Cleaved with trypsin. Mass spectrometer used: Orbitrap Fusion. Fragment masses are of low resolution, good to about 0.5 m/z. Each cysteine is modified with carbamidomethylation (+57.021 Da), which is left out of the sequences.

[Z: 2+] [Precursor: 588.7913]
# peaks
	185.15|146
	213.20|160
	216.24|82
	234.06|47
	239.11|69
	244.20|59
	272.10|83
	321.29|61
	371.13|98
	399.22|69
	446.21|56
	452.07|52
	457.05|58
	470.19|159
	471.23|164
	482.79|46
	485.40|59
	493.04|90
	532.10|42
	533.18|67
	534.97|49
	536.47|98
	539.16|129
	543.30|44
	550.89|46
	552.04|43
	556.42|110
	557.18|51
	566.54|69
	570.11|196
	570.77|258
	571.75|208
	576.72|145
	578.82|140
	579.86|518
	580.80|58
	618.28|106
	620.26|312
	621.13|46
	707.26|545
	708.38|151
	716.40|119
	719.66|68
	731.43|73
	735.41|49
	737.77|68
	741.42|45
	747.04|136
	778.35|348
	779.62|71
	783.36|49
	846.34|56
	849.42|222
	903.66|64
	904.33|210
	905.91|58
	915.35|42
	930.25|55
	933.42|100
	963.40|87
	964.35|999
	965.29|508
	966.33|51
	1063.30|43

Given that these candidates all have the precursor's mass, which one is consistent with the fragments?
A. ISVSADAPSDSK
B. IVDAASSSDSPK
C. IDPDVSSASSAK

B - IVDAASSSDSPK. b and y ions matched to peaks: 6 for A, 18 for B and 2 for C.

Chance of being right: 99%
Explained peaks:
y10: 964.35
y7: 707.26
parent-H2O^2: 579.86
y10 13C: 965.29
y8: 778.35
y6: 620.26
y9: 849.42
b2: 213.20
b5: 470.19
y7 13C: 708.38
a2: 185.15
b10: 933.42
a4: 371.13
b8: 731.43
b4: 399.22
y5: 533.18
y2: 244.20
b9: 846.34
y4: 446.21
y10^2: 482.79
y6 13C: 621.13
b10-H2O: 915.35